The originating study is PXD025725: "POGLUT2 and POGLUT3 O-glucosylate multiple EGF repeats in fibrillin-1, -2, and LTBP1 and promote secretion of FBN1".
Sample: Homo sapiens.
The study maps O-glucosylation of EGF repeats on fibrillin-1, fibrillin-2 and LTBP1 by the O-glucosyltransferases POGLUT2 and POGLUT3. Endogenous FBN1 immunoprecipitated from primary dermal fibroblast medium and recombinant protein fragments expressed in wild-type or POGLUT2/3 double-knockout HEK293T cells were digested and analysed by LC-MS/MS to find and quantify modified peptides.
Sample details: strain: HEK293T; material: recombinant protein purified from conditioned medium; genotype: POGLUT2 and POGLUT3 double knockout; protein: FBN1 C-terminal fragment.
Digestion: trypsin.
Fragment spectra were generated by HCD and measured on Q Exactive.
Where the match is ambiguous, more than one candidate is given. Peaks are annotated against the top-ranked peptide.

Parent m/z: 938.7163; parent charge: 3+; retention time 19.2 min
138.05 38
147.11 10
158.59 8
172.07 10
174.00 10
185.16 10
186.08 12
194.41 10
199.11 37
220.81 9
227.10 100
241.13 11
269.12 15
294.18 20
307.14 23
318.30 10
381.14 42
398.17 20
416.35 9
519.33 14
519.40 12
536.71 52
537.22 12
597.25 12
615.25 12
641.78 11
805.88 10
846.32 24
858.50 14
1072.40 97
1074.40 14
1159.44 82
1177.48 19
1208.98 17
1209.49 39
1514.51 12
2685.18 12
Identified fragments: none made
Possible identities: no confident match
Precursor neutral mass: 2813.127 Da